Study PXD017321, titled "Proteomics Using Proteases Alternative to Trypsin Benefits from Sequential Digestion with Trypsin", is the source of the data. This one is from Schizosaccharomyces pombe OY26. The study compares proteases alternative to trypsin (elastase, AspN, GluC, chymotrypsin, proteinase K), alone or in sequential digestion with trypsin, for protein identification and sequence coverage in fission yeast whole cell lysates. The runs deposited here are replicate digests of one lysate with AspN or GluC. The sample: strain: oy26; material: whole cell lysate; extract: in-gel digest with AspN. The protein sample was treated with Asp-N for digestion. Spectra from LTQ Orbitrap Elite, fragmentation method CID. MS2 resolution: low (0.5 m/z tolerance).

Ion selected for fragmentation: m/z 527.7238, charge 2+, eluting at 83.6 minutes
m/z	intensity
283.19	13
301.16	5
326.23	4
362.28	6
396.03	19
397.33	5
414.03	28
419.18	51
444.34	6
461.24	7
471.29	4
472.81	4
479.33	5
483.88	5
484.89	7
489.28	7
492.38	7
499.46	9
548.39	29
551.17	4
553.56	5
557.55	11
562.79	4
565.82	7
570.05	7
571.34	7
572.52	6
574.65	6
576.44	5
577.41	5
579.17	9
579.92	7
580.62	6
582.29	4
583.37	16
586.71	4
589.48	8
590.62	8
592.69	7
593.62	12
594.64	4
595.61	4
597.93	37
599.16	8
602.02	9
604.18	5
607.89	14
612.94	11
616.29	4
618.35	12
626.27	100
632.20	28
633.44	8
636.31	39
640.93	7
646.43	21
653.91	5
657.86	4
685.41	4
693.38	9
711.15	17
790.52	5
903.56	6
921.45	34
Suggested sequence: ETLYEGPMD - near certain
PTMs: none
Theoretical neutral mass: 1053.4325 Da
Error: +0.5 ppm
Intensity explained: 25%
Bonds covered: 5 of 8
Organism: Schizosaccharomyces pombe
Order not shown by the fragments: E1-L3, Y4-E5
Assigned peaks:
m/z 326.23: b3-H2O
m/z 362.28: y3
m/z 419.18: y4
m/z 479.33: a4
m/z 489.28: b4-H2O
m/z 618.35: b5-H2O
m/z 636.31: b5
m/z 693.38: b6
m/z 711.15: y6
m/z 790.52: b7
m/z 921.45: b8